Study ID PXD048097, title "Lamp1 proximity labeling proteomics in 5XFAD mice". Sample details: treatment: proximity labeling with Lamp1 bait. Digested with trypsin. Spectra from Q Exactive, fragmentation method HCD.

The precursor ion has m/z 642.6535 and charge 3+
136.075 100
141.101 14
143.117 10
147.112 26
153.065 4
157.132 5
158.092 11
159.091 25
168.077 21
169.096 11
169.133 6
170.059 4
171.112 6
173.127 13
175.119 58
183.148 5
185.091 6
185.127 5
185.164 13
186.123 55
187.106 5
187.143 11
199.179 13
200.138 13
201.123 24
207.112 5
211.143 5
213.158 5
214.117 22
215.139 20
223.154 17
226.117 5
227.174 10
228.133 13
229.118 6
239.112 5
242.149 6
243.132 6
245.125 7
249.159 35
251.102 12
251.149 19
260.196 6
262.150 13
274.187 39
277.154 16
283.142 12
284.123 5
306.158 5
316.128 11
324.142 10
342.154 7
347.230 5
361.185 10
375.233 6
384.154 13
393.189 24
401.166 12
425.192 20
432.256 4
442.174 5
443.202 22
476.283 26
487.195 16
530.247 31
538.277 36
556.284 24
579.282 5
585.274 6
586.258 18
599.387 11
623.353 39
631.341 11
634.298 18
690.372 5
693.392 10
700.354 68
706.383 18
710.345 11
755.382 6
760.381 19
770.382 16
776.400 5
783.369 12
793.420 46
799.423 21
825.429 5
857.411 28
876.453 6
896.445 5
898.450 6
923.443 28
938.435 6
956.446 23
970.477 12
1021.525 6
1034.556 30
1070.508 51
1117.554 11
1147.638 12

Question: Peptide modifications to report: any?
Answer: Reportable modification: yes; oxidation on M12.

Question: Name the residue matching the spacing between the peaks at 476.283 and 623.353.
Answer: With a residue mass of 147.068, phenylalanine (F) matches the gap of 147.070.

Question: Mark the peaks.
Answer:
175.119  y1
262.150  y2
375.233  y3
476.283  y4
623.353  y5
770.382  y6
857.411  y7
342.154  b3
443.202  b4
556.284  b5
956.446  b9
158.092  y1-NH3
245.125  y2-NH3
706.383  y6-CH4SO
793.420  y7-CH4SO
1021.525  y9-CH4SO
585.274  y10-NH3 2+
324.142  b3-H2O
425.192  b4-H2O
538.277  b5-H2O
938.435  b9-H2O
401.166  int. PSTD

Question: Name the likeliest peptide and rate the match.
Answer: GFHTIPSTDISM[+15.9949]FTLSR
P(correct): 0.99

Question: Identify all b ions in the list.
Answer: b3, b4, b5 and b9.

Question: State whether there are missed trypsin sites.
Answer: None were missed.